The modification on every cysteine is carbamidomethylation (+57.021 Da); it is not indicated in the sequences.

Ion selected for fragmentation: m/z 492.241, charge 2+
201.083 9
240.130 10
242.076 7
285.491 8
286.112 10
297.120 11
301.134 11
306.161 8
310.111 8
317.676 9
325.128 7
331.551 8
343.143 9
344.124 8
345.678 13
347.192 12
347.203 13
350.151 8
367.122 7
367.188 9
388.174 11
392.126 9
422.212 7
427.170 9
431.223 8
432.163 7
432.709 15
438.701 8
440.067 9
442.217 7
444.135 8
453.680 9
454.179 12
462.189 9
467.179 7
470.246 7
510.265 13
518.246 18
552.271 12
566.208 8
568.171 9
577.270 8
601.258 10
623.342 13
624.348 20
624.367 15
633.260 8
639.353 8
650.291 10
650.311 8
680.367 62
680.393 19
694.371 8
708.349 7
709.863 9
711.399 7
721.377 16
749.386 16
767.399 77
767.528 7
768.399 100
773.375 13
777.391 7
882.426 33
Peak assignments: 347.20 [y3 +TAR]; 510.27 [y4 +Y]; 623.34 [y5 +L]; 680.37 [y6 +G]; 767.40 [y7 +S]; 882.43 [y8 +D]; 749.39 [y7-H2O]; 432.71 [y8-H2O^2+]
Rank 1: TDSGLYTAR
Certainty: confident
Elemental formula: C41H66N12O16 | Theoretical neutral mass: 982.4720 Da | Intensity explained: 28% | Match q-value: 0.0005 | Observed mass: 982.467 Da

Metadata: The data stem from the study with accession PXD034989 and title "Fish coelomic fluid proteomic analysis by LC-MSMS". The proteins were cleaved with trypsin. Source instrument: timsTOF Pro.